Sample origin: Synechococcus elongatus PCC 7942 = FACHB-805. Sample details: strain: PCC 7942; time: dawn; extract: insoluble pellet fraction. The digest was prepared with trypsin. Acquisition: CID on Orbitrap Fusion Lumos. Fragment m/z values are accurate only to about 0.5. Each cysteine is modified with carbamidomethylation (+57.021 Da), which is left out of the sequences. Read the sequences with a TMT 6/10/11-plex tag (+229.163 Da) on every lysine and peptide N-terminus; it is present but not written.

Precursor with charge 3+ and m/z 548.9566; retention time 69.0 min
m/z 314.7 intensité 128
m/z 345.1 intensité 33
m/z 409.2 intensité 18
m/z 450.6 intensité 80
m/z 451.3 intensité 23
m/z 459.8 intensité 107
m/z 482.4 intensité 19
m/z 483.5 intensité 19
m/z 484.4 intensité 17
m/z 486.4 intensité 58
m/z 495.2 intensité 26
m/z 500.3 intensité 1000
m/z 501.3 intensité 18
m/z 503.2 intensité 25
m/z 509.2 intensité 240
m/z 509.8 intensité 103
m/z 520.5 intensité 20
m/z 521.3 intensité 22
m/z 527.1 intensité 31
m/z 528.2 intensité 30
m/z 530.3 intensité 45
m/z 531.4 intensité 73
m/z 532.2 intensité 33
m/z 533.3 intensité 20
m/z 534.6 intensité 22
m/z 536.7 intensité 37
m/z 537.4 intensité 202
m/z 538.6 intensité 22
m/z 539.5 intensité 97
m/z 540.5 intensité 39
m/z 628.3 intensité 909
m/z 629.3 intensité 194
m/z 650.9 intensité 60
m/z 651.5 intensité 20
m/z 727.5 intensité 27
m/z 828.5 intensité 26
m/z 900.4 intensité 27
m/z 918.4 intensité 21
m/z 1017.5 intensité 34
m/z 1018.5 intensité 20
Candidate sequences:
1. SGEWQTVPELNR (confidence 90%)
Modifications: only the fixed ones; Chemical formula: C69[13C]4H114N19[15N]O23; Calculated monoisotopic mass: 1643.8470 Da; Error: +0.6 ppm; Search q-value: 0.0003; Neutral mass: 1643.848 Da
Peak assignments:
m/z 531.4: y(4)
m/z 628.3: y(5)
m/z 314.7: y(5)++
m/z 727.5: y(6)
m/z 828.5: y(7)
m/z 503.2: b(3)
m/z 918.4: b(6)
m/z 459.8: b(6)++
m/z 1017.5: b(7)
m/z 509.2: b(7)++
m/z 500.3: b(7)-H2O++
m/z 532.2: y(4) iso1
m/z 629.3: y(5) iso1
m/z 1018.5: b(7) iso1